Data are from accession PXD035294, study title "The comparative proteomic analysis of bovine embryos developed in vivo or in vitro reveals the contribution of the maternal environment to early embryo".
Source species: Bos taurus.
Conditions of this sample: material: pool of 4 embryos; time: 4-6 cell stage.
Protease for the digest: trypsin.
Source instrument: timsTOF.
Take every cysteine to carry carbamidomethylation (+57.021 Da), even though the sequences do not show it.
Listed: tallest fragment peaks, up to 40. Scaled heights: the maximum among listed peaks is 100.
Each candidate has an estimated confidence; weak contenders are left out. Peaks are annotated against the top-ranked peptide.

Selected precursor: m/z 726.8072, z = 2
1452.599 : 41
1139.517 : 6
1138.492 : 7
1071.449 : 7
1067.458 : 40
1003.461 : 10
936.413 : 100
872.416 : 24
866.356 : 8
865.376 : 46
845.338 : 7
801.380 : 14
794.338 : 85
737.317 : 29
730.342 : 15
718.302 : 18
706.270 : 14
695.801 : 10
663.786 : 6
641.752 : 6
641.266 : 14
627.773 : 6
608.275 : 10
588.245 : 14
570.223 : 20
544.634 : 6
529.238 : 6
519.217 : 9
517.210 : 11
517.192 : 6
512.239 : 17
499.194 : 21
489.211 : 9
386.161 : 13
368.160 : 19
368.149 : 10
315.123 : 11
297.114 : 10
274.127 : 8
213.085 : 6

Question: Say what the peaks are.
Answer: 608.275 = y5, 737.317 = y6, 794.338 = y7, 865.376 = y8, 936.413 = y9, 1067.458 = y10, 1138.492 = y11, 315.123 = b4, 386.161 = b5, 517.210 = b6, 588.245 = b7, 845.338 = b10, 730.342 = y7-CH4SO, 801.380 = y8-CH4SO, 872.416 = y9-CH4SO, 297.114 = b4-H2O, 368.160 = b5-H2O, 499.194 = b6-H2O, 570.223 = b7-H2O, 641.266 = b8-H2O, 489.211 = a6, 718.302 = parent-NH3(2+), 1452.599 = parent

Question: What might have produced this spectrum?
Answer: {"EGGAAMAAGESM(+15.99)AQR": 0.99}

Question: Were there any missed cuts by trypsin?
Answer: Missed cleavages: none.

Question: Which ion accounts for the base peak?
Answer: m/z 936.413, ion y9, the last 9 residues (AAGESMAQR), charge 1+.

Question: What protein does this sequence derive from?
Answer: Oligoribonuclease, mitochondrial (REXO2, A2VE52), residues 28 to 42.